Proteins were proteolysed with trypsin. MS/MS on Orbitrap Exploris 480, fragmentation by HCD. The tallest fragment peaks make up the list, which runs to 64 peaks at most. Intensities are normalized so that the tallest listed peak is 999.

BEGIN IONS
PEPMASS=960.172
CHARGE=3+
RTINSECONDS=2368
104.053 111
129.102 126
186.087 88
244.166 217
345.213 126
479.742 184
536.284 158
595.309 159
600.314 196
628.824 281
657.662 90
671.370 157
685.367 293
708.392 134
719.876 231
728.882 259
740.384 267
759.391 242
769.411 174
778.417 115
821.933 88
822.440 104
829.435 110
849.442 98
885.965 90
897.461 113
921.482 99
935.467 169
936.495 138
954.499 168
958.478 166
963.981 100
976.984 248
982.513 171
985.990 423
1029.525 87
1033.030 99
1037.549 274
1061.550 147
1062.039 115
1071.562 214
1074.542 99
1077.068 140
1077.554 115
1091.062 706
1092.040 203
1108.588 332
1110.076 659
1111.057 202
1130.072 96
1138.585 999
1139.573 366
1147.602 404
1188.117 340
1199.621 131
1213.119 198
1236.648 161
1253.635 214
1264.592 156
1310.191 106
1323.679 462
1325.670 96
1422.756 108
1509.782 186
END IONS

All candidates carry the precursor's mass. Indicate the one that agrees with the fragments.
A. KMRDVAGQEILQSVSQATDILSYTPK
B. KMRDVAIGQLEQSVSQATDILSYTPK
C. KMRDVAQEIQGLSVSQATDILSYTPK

C, sequence KMRDVAQEIQGLSVSQATDILSYTPK.

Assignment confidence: confident
Fragment matches: {"244.166": "y2 +PK", "345.213": "y3 +T", "595.309": "y5 +SY", "708.392": "y6 +L", "936.495": "y8 +DI", "1037.549": "y9 +T", "1108.588": "y10 +A", "1236.648": "y11 +Q", "1323.679": "y12 +S", "1422.756": "y13 +V", "1509.782": "y14 +S", "1310.191": "y24++", "829.435": "b7", "958.478": "b8 +E", "479.742": "b8++", "1071.562": "b9 +I", "536.284": "b9++", "1199.621": "b10 +Q", "600.314": "b10++", "628.824": "b11++ +G", "685.367": "b12++ +L", "728.882": "b13++ +S", "778.417": "b14++ +V", "821.933": "b15++ +S", "885.965": "b16++ +Q", "921.482": "b17++ +A", "1029.525": "b19++ +TD", "129.102": "y1-H2O", "719.876": "b13-H2O++", "769.411": "b14-H2O++", "1077.554": "b20-NH3++", "954.499": "precursor-NH3+++", "186.087": "internal-QG", "104.053": "imm. M", "822.440": "b15++ isotope"}